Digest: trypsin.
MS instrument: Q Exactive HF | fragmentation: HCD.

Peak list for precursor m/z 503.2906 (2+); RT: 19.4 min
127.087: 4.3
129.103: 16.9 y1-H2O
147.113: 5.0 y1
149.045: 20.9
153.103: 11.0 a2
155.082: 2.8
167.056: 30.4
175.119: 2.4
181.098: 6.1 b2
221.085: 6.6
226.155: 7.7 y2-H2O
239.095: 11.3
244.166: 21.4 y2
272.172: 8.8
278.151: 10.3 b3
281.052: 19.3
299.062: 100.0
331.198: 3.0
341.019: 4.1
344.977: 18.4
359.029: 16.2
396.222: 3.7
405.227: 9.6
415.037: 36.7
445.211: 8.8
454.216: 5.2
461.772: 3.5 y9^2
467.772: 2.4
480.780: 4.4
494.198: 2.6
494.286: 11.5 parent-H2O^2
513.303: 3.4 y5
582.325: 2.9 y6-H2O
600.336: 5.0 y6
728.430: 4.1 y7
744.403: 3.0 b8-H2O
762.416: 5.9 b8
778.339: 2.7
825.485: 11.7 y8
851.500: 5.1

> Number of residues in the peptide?
Residue count: 10.

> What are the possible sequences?
T[Dehydrated]PPKSPATPK - 90%

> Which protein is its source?
Microtubule-associated protein 2 (MAP2, P11137), residues 1649 to 1658.

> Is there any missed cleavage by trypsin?
The number of missed sites is 1: after K4.